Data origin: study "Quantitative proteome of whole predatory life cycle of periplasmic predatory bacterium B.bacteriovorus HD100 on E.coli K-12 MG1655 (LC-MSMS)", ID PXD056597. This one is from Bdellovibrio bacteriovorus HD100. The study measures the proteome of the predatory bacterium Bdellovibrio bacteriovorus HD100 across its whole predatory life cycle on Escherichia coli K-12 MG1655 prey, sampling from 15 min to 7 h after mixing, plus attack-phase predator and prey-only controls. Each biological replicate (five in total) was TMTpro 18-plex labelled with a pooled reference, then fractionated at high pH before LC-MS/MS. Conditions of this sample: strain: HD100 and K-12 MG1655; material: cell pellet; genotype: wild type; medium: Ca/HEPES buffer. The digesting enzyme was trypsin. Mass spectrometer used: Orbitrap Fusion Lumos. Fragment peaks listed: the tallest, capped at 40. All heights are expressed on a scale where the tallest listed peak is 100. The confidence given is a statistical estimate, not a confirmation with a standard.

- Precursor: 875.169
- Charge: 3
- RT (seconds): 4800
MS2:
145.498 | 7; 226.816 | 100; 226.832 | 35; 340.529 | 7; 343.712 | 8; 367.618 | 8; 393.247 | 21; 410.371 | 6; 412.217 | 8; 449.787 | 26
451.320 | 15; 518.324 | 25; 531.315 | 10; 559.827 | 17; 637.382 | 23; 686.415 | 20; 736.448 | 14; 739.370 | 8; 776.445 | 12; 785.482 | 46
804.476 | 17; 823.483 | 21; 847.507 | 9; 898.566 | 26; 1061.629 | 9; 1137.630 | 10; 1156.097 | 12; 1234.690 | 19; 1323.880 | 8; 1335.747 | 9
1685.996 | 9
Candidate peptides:
1. [TMTpro]-NVPAVIYGAVTPTNVSVGEK[TMTpro] (0.99)
Matched peaks: {"451.320": "y1", "637.382": "y3", "736.448": "y4", "823.483": "y5", "1234.690": "y9", "1335.747": "y10", "518.324": "b2", "686.415": "b4", "785.482": "b5", "898.566": "b6", "1061.629": "b7", "412.217": "internal PTNV"}